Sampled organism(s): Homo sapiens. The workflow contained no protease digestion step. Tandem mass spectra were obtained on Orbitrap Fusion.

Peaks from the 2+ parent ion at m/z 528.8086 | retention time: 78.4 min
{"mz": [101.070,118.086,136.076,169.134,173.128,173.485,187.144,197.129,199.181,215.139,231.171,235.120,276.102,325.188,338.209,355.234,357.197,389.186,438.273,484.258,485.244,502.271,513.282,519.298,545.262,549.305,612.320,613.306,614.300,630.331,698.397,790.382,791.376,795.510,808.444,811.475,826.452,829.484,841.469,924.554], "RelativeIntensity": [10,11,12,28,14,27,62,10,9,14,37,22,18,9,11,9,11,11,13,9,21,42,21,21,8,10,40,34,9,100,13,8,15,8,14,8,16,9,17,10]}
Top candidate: QLLM[Oxidation]QPVLV
Posterior probability: 99%
Monoisotopic mass: 1055.6049 Da | Bonds covered: 5 of 8 | Source protein: Large proline-rich protein BAG6 (BAG6, P46379) | Organism: Homo sapiens | Neutral mass: 1055.603 Da | Order not shown by the fragments: Q1-L3, P6-V7
Interpreted peaks: y1 (118.086) | y2 (231.171) | b3 (355.234) | b4 (502.271) | b5 (630.331) | b7 (826.452) | b3-NH3 (338.209) | b4-CH4SO (438.273) | b4-H2O (484.258) | b4-NH3 (485.244) | b5-H2O (612.320) | b5-NH3 (613.306) | b7-H2O (808.444) | a1 (101.070) | internal PV-CO (169.134) | internal PV (197.129) | internal M[Oxidation]Q (276.102) | internal QPV (325.188) | internal LM[Oxidation]Q (389.186)